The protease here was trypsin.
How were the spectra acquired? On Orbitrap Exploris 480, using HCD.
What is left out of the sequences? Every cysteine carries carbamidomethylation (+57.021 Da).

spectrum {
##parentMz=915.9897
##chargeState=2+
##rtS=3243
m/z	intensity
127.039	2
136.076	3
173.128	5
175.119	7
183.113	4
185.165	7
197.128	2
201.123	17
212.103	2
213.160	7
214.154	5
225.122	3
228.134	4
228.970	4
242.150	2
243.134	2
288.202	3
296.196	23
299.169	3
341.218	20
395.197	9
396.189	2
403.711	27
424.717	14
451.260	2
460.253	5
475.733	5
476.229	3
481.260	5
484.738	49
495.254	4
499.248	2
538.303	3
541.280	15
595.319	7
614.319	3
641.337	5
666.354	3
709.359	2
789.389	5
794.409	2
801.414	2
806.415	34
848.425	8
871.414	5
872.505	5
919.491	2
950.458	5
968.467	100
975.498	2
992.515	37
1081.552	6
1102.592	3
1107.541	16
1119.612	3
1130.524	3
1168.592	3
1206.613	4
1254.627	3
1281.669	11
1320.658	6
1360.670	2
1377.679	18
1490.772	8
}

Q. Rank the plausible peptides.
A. IVQIGNVDPTQSYQLR (confident, 99%)

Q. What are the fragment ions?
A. y8+ (992.515), b3+ (341.218), y12+ (1377.679), y9+ (1107.541), y13+ (1490.772), a2+ (185.165), y1+ (175.119), b2+ (213.160), y11+ (1320.658), y10+ (1206.613), y5+ (666.354), y2+ (288.202), immonium Y (136.076), internal QIG (299.169), b9-NH3+ (919.491), y8-NH3+ (975.498), y6+ (794.409)

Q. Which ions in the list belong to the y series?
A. y1, y2, y5, y6, y8, y9, y10, y11, y12 and y13.